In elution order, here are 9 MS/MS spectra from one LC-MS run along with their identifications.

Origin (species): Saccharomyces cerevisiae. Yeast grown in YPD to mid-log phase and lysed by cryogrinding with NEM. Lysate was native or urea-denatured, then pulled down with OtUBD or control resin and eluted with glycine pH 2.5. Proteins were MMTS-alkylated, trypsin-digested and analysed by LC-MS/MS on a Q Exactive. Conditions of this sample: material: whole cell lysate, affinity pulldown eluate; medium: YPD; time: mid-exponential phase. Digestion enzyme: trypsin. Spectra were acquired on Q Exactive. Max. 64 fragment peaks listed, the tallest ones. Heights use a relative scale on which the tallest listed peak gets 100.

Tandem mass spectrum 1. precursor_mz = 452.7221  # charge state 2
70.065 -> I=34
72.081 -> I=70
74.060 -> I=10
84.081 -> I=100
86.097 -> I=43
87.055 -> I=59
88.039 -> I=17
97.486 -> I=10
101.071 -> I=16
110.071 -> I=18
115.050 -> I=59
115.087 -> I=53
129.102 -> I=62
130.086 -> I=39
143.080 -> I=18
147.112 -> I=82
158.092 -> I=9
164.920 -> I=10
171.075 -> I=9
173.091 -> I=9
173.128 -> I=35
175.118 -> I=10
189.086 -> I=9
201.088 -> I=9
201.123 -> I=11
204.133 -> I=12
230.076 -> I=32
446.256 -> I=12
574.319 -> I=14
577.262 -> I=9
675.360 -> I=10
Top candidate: GGDTQDAIK [firm, 99%]
PTMs: none | Bonds covered: 5 of 8 | From protein: Protein PAL1 (PAL1, Q05518) | Organism: Saccharomyces cerevisiae
Peak annotations: 84.081 Imm-K-NH3, 147.112 y1, 129.102 y1-H2O, 115.050 b2, 87.055 a2, 86.097 Imm-L/I, 130.086 y1-NH3, 230.076 b3, 88.039 Imm-D, 101.071 Imm-Q, 574.319 y5, 446.256 y4, 74.060 Imm-T, 675.360 y6

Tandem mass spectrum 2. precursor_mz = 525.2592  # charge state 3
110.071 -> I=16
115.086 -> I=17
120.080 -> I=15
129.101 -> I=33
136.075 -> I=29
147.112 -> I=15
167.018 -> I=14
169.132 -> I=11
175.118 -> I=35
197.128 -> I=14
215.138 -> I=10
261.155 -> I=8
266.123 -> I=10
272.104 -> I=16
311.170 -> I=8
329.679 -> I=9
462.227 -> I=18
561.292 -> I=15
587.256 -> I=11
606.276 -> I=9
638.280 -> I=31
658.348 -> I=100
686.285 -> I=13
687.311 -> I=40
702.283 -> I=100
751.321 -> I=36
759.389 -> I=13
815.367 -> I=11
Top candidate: RM[+15.9949]GPEDITPVNSNK [firm, 99%]
PTMs: oxidation on M2 | Bonds covered: 8 of 13 | From protein: Protein LDB19 (LDB19, Q12502) | Organism: Saccharomyces cerevisiae
Peak annotations: 658.348 y6, 702.283 b6, 129.101 y1-H2O, 462.227 y4, 147.112 y1, 561.292 y5, 197.128 PV internal, 759.389 y7, 815.367 b7, 169.132 PV-CO internal, 587.256 b5, 215.138 IT internal, 329.679 y6 2+, 311.170 PVN internal, 261.155 y2

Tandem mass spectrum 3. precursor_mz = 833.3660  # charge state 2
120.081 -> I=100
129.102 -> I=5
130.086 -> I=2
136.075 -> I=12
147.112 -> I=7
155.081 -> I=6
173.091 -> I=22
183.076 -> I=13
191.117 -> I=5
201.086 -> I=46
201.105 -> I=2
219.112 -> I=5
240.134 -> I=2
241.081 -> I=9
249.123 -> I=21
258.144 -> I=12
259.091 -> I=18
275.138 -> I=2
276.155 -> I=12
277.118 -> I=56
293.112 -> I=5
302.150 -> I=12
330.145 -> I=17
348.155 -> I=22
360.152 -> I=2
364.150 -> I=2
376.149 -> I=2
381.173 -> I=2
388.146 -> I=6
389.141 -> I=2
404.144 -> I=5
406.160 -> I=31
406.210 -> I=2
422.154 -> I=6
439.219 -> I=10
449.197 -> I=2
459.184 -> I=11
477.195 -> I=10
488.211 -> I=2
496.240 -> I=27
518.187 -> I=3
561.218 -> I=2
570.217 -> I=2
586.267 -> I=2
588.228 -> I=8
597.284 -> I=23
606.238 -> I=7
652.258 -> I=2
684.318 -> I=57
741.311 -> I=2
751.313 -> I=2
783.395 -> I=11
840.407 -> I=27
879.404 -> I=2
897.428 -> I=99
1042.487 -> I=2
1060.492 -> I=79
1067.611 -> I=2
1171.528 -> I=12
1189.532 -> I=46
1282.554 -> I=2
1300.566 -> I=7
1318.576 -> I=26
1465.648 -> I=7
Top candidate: EAFEEYGGVSTGYEK [firm, 99%]
PTMs: none | Bonds covered: 12 of 14 | From protein: Uridine permease (FUI1, P38196) | Organism: Saccharomyces cerevisiae
Peak annotations: 120.081 Imm-F, 897.428 y9, 1060.492 y10, 684.318 y6, 277.118 FE internal, 201.086 b2, 1189.532 y11, 406.160 FEE internal, 496.240 y4, 840.407 y8, 1318.576 y12, 597.284 y5, 173.091 a2, 348.155 b3, 249.123 FE-CO internal, 259.091 EE internal, 330.145 b3-H2O, 183.076 b2-H2O, 1171.528 y11-H2O, 258.144 y2-H2O, 136.075 Imm-Y, 276.155 y2, 459.184 b4-H2O, 477.195 b4, 439.219 y3, 241.081 EE-H2O internal, 588.228 b5-H2O, 1465.648 y13, 606.238 b5, 147.112 y1, 1300.566 y12-H2O, 388.146 FEE-H2O internal, 422.154 EEY internal, 293.112 EY internal, 404.144 EEY-H2O internal, 219.112 AF internal, 191.117 AF-CO internal, 129.102 y1-H2O, 1042.487 y10-H2O, 130.086 y1-NH3, 586.267 y11-H2O 2+

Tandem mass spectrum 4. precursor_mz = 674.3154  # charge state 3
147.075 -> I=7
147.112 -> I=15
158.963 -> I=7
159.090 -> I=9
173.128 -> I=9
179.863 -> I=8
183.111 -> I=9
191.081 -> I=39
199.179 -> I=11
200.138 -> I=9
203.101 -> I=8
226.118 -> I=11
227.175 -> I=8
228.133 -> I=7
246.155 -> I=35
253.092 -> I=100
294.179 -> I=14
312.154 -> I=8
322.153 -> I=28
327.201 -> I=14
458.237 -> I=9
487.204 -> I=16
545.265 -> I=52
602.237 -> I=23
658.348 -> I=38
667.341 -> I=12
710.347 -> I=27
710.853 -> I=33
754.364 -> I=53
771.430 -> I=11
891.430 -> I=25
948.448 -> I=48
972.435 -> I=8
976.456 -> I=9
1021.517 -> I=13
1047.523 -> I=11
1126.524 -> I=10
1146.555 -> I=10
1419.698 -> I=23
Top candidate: YWHDPGAFVGHSSGTQFK [firm, 99%]
PTMs: none | Bonds covered: 9 of 17 | From protein: Histidine permease (HIP1, P06775) | Organism: Saccharomyces cerevisiae
Peak annotations: 754.364 y7, 948.448 y9, 710.853 y14 2+ isotope, 322.153 a2, 710.347 y14 2+, 891.430 y8, 602.237 b4, 1419.698 y14, 487.204 b3, 147.112 y1, 294.179 y2, 667.341 y6, 226.118 PGA internal, 1047.523 y10, 159.090 Imm-W

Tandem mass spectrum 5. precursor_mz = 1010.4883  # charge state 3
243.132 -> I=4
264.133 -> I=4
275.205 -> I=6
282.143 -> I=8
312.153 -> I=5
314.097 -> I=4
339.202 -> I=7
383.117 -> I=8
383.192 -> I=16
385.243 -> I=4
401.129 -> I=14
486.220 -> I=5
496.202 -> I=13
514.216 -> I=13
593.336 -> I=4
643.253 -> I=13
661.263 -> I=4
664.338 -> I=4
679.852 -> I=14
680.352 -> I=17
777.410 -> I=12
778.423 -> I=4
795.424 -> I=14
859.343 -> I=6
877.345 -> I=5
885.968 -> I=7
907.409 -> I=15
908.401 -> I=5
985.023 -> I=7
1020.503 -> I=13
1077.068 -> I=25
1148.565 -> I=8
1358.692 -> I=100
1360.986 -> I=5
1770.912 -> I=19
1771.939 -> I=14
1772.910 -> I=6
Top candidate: ESDSLESEPSPTPTTIPIQINMEEEKK [good, 90%]
PTMs: none | Bonds covered: 9 of 26 | From protein: Oligopeptide transporter 1 (OPT1, P40897) | Organism: Saccharomyces cerevisiae
Peak annotations: 1358.692 y11, 1077.068 y19 2+, 1770.912 y15, 680.352 y11 2+ isotope, 383.192 PSPT internal, 907.409 y7, 679.852 y11 2+, 401.129 b4-H2O, 643.253 b6-H2O, 514.216 b5-H2O, 1020.503 y8, 1148.565 y9, 282.143 PSP internal, 985.023 y17 2+, 339.202 PIQ internal, 885.968 y15 2+, 859.343 b8-H2O, 275.205 y2, 877.345 b8, 264.133 PSP-H2O internal, 661.263 b6, 314.097 b3-H2O, 243.132 LE internal

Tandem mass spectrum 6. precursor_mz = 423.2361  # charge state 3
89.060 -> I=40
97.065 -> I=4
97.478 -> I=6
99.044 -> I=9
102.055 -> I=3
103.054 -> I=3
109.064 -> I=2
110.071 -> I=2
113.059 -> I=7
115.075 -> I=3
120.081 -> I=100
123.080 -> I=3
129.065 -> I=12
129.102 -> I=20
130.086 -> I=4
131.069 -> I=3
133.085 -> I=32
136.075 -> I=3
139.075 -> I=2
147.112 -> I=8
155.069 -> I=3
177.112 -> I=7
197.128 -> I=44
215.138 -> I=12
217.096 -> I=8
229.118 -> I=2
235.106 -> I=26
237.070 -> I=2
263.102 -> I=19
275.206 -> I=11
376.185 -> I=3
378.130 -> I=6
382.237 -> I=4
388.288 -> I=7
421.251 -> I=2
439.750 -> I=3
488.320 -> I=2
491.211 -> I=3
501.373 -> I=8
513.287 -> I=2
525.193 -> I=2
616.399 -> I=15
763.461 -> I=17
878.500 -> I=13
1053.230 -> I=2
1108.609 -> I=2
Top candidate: EIFDFDLIKK [firm, 99%]
PTMs: none | Bonds covered: 8 of 9 | From protein: Phosphoglucomutase 2 (PGM2, P37012) | Organism: Saccharomyces cerevisiae
Peak annotations: 120.081 Imm-F, 235.106 FD-CO internal, 129.102 y1-H2O, 263.102 FD internal, 763.461 y6, 616.399 y5, 878.500 y7, 215.138 a2, 275.206 y2, 147.112 y1, 501.373 y4, 388.288 y3, 378.130 DFD internal, 130.086 y1-NH3, 382.237 y6 2+, 439.750 y7 2+, 491.211 DFDL internal, 376.185 IFD internal, 102.055 a1, 513.287 y8 2+, 229.118 DL internal, 525.193 FDFD internal

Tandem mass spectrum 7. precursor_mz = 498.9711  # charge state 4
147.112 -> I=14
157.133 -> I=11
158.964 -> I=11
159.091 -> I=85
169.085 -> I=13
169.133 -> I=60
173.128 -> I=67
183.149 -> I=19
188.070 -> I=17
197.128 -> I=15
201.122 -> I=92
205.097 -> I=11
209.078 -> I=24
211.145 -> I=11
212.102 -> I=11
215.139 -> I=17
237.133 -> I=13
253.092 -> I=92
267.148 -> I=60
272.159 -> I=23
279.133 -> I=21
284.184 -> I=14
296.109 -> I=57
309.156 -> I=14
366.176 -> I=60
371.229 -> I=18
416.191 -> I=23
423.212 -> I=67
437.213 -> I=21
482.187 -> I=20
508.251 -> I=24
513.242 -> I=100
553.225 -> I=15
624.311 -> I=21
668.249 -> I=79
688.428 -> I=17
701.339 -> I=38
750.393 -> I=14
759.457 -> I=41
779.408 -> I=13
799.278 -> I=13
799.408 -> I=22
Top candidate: DHIAAGGKPVC[+45.9877]VMDAWC[+45.9877]K [firm, 99%]
PTMs: methylthio (MMTS) blocking on C11 and methylthio (MMTS) blocking on C17 | Bonds covered: 10 of 17 | From protein: C-22 sterol desaturase ERG5 (ERG5, P54781) | Organism: Saccharomyces cerevisiae
Peak annotations: 253.092 b2, 159.091 Imm-W, 668.249 y5, 366.176 b3, 296.109 y2, 508.251 b5, 437.213 b4, 482.187 y3, 553.225 y4, 147.112 y1, 750.393 b8

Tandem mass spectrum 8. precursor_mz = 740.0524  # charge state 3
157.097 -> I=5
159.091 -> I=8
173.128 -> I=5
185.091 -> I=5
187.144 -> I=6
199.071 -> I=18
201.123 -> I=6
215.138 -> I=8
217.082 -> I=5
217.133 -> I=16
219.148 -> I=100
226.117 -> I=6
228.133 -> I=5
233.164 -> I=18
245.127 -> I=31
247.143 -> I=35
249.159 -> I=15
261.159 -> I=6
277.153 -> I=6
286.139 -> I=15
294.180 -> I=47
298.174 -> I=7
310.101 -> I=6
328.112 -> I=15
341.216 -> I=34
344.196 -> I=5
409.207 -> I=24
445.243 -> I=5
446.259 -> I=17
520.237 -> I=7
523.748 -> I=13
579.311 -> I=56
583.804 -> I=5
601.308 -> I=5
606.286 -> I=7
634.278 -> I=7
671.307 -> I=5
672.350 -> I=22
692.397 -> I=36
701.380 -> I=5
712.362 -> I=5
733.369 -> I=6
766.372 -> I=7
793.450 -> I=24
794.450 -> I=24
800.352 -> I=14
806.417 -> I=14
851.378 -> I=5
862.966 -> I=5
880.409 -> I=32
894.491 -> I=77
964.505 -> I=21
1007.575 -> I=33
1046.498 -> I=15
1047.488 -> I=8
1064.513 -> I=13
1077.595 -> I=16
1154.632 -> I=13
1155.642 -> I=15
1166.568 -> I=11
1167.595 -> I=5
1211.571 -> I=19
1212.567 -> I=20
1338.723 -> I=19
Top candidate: FVEDKFNPSFITTIGIDFK [firm, 99%]
PTMs: none | Bonds covered: 11 of 18 | From protein: Ras-related protein SEC4 (SEC4, P07560) | Organism: Saccharomyces cerevisiae
Peak annotations: 219.148 a2, 894.491 y8, 579.311 y5, 294.180 y2, 692.397 y6, 247.143 b2, 1007.575 y9, 880.409 b7, 409.207 y3, 794.450 y7 isotope, 793.450 y7, 1212.567 b10 isotope, 1338.723 y12, 1211.571 b10, 233.164 FI-CO internal, 1046.498 b9-H2O, 286.139 GID internal, 1155.642 y10 isotope, 523.748 b9-H2O 2+, 1064.513 b9, 1154.632 y10, 215.138 IT internal, 1047.488 b9-NH3, 766.372 b6, 606.286 b10 2+, 520.237 EDKF internal, 187.144 IT-CO internal, 277.153 y2-NH3, 261.159 FI internal, 445.243 PSFI internal, 157.097 PS-CO internal, 185.091 PS internal

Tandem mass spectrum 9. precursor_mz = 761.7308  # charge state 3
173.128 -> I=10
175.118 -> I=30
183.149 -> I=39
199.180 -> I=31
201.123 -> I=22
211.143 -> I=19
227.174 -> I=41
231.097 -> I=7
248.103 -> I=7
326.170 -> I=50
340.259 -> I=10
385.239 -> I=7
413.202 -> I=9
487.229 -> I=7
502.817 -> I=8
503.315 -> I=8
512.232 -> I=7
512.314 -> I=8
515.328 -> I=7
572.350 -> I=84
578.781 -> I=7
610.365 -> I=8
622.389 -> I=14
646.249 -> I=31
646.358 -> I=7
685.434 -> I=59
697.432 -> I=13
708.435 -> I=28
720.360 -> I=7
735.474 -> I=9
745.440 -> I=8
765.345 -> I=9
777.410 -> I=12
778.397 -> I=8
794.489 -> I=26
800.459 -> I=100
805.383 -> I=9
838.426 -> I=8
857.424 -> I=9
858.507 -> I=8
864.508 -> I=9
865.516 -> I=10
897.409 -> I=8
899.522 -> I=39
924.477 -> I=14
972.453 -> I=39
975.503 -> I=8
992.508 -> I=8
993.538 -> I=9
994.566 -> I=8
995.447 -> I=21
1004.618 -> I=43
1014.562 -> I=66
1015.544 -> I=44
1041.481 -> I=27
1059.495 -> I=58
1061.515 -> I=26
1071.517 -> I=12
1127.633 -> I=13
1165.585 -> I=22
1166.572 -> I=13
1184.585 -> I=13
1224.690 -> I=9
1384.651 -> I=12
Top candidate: LLREPVC[+45.9877]DSPLDVDIGNIIR [firm, 99%]
PTMs: methylthio (MMTS) blocking on C7 | Bonds covered: 14 of 19 | From protein: Ubiquitin-conjugating enzyme E2-21 kDa (PEX4, P29340) | Organism: Saccharomyces cerevisiae
Peak annotations: 800.459 y7, 572.350 y5, 1014.562 y9, 685.434 y6, 1059.495 b9, 326.170 EPV internal, 227.174 b2, 183.149 PL-CO internal, 899.522 y8, 972.453 b8, 199.180 a2, 175.118 y1, 708.435 b6, 1041.481 b9-H2O, 211.143 PL internal, 1127.633 y10, 1384.651 b12, 857.424 b7, 1224.690 y11, 413.202 DSPL internal, 512.314 b4, 578.781 b10 2+, 515.328 y4